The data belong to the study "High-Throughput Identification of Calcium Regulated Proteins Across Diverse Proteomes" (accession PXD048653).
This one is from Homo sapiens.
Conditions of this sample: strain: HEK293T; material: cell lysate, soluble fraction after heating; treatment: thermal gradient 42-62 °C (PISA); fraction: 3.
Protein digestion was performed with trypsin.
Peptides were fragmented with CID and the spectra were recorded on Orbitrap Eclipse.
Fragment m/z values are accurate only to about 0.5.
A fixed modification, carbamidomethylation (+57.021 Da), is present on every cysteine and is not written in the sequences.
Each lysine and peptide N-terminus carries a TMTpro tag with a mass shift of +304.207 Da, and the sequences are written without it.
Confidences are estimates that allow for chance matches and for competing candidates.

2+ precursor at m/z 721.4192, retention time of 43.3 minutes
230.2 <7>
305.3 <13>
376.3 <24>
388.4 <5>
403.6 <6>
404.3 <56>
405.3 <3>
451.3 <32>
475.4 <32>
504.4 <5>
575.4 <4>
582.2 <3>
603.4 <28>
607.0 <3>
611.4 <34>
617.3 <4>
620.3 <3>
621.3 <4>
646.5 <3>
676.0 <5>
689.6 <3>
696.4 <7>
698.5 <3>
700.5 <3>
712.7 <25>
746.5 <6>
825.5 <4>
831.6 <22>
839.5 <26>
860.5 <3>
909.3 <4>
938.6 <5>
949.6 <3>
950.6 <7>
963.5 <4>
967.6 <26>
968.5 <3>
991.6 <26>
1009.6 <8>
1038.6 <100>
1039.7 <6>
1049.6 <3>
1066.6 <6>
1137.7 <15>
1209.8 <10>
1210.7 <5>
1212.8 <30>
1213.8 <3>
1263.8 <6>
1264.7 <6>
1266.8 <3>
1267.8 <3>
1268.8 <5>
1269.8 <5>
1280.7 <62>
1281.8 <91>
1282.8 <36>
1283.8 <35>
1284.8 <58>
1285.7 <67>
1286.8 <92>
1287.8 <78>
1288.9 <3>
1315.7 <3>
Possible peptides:
  AQLENMK 0.90
Modifications: only the fixed ones
Formula: C50[13C]14H110N12[15N]4O18S
Calculated mass: 1440.8256 Da
Matched intensity: 13%
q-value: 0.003
From protein: Huntingtin-interacting protein 1 (HIP1, O00291)
Location: 389-395
Residues whose order the peaks leave open: none
Ion assignments:
230.2 <7> <unassigned>
305.3 <13> <unassigned>
376.3 <24> <b1>
388.4 <5> <unassigned>
403.6 <6> <unassigned>
404.3 <56> <unassigned>
405.3 <3> <unassigned>
451.3 <32> <y1>
475.4 <32> <unassigned>
504.4 <5> <b2>
575.4 <4> <unassigned>
582.2 <3> <y2>
603.4 <28> <unassigned>
607.0 <3> <unassigned>
611.4 <34> <unassigned>
617.3 <4> <b3>
620.3 <3> <unassigned>
621.3 <4> <unassigned>
646.5 <3> <unassigned>
676.0 <5> <unassigned>
689.6 <3> <unassigned>
696.4 <7> <y3>
698.5 <3> <unassigned>
700.5 <3> <unassigned>
712.7 <25> <p-H2O^2>
746.5 <6> <b4>
825.5 <4> <y4>
831.6 <22> <unassigned>
839.5 <26> <unassigned>
860.5 <3> <b5>
909.3 <4> <unassigned>
938.6 <5> <y5>
949.6 <3> <unassigned>
950.6 <7> <unassigned>
963.5 <4> <a6>
967.6 <26> <unassigned>
968.5 <3> <unassigned>
991.6 <26> <b6>
1009.6 <8> <unassigned>
1038.6 <100> <unassigned>
1039.7 <6> <unassigned>
1049.6 <3> <y6-NH3>
1066.6 <6> <y6>
1137.7 <15> <unassigned>
1209.8 <10> <unassigned>
1210.7 <5> <unassigned>
1212.8 <30> <unassigned>
1213.8 <3> <unassigned>
1263.8 <6> <unassigned>
1264.7 <6> <unassigned>
1266.8 <3> <unassigned>
1267.8 <3> <unassigned>
1268.8 <5> <unassigned>
1269.8 <5> <unassigned>
1280.7 <62> <unassigned>
1281.8 <91> <unassigned>
1282.8 <36> <unassigned>
1283.8 <35> <unassigned>
1284.8 <58> <unassigned>
1285.7 <67> <unassigned>
1286.8 <92> <unassigned>
1287.8 <78> <unassigned>
1288.9 <3> <unassigned>
1315.7 <3> <unassigned>